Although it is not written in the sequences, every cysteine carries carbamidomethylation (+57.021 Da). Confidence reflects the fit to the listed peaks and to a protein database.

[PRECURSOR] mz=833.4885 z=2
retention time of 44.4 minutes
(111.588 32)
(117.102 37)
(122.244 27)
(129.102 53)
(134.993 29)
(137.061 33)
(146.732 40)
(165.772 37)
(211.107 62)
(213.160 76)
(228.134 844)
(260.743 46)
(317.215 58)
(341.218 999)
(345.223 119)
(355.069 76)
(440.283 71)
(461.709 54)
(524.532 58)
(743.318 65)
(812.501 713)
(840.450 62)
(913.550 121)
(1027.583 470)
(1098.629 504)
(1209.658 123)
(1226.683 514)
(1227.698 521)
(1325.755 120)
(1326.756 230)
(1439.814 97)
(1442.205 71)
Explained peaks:
211.107 b(2)-NH3
213.160 LV internal
228.134 b(2)
341.218 b(3)
345.223 y(3)
440.283 b(4)
812.501 y(8)
913.550 y(9)
1027.583 y(10)
1098.629 y(11)
1209.658 y(12)-NH3
1226.683 y(12)
1325.755 y(13)
Suggested sequence: VQLVQANTPASLVGLR
ID confidence: 99%
Lower-ranked matches: nothing close
Modifications: none
Precursor error: +3.1 ppm
Matched intensity: 74%
Bonds covered: 8 of 15
Precursor neutral mass: 1664.962 Da
Order not shown by the fragments: V1-Q2, P9-V13, G14-R16

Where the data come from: Taxon: Homo sapiens. The technique used to fragment the peptides was HCD.